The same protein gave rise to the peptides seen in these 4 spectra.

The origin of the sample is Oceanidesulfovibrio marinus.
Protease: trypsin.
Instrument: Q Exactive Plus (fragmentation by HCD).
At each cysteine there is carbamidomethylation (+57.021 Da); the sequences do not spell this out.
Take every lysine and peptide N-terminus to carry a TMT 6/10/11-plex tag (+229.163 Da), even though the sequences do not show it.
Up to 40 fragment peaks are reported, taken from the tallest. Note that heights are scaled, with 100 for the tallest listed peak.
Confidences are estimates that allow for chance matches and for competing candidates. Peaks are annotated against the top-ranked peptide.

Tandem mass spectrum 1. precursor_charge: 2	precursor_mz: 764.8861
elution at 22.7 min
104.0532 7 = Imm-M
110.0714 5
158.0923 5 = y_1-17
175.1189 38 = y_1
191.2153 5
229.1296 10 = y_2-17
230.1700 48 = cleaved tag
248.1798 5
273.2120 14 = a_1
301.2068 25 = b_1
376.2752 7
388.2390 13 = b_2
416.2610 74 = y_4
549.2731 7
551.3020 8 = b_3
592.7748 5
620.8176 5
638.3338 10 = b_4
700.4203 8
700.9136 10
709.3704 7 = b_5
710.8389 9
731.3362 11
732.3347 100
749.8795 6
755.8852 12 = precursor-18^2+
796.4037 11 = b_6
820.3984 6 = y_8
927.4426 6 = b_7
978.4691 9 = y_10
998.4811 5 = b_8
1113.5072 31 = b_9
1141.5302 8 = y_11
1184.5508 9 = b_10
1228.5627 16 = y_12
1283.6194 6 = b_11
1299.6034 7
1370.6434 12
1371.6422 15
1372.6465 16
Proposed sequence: ASYSASMADAVAR [very high]

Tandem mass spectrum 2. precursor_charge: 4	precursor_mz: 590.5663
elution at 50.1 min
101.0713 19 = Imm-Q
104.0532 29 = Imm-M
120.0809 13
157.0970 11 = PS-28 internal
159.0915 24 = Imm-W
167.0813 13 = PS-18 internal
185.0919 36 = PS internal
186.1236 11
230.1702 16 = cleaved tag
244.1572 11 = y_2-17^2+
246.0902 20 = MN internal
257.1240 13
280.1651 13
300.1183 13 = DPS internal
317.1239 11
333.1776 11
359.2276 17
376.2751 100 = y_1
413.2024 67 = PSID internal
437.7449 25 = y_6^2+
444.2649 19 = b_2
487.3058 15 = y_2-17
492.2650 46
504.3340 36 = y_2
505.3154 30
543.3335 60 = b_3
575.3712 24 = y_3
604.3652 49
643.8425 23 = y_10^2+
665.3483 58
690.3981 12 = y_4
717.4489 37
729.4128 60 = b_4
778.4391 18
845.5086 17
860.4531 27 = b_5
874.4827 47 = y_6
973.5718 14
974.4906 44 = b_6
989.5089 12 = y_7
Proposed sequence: DVVWMNVPSIDPSDAQK [very high]

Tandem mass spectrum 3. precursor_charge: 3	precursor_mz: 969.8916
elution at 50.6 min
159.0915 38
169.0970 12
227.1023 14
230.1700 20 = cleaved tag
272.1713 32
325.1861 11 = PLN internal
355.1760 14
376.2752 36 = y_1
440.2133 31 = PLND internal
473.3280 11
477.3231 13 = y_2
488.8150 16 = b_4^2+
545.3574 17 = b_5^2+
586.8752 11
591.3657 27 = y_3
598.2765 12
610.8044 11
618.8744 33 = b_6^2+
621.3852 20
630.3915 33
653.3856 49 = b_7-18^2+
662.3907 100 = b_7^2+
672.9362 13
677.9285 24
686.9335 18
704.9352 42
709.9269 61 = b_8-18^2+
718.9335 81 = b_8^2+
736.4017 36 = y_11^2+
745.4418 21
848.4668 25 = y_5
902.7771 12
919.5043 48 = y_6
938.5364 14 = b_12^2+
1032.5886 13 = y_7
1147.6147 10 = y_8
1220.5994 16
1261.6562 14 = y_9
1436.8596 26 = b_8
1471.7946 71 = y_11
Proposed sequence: KLFEIM(+15.99)SIPLNDIAEQNTK [very high]

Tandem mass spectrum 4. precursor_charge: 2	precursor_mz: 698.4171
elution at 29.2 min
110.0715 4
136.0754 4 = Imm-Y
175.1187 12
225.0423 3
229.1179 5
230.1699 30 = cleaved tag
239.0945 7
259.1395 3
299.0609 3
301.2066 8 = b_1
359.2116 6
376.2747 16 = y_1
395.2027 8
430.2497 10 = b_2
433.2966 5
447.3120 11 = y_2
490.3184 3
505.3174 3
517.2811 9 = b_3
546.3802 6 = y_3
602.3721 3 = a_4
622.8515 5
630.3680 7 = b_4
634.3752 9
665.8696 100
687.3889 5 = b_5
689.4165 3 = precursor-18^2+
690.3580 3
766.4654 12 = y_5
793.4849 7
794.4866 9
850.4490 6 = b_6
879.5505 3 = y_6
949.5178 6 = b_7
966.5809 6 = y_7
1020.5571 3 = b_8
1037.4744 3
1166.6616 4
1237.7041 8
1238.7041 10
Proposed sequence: AESIGYVAK [very high]

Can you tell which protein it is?
Glycine betaine/L-proline ABC transporter substrate-binding protein ProX (proX, A0A6P1ZF96).

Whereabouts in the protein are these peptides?
AESIGYVAK (105-113), ASYSASMADAVAR (188-200), DVVWMNVPSIDPSDAQK (226-242), KLFEIMSIPLNDIAEQNTK (287-305).

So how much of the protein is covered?
The coverage comes to 58 of 343 residues, or 17%.